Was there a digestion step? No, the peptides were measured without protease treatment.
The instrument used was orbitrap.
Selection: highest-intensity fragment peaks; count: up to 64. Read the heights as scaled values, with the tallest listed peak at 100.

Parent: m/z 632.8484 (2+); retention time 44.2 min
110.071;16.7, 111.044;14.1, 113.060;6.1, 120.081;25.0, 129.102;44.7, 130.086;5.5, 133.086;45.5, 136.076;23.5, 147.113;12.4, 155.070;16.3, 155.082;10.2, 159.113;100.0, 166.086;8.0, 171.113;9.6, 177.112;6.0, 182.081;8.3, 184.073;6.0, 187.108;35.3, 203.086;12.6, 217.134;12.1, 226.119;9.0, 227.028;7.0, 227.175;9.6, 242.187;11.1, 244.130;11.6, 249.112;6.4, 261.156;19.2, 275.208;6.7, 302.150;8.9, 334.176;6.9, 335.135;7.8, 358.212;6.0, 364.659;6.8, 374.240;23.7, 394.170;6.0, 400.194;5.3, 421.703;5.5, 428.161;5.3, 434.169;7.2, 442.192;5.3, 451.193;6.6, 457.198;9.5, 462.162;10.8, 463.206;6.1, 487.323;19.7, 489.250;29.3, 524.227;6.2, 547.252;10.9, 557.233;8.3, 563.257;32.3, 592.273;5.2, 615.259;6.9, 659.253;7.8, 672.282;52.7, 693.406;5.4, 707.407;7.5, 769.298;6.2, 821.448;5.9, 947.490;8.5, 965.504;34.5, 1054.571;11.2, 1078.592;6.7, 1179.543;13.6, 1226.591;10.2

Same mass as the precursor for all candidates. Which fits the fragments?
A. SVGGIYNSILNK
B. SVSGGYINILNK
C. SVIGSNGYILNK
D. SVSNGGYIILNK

SVIGSNGYILNK, labeled C.

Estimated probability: 99%
Fragment annotation:
* 129.102 = y1-H2O
* 130.086 = y1-NH3
* 136.076 = imm Y
* 147.113 = y1
* 159.113 = a2
* 187.108 = b2
* 244.130 = y2-NH3
* 261.156 = y2
* 334.176 = int. GYI
* 335.135 = int. NGY
* 374.240 = y3
* 487.323 = y4
* 707.407 = y6
* 821.448 = y7
* 947.490 = y9-H2O
* 965.504 = y9
* 1078.592 = y10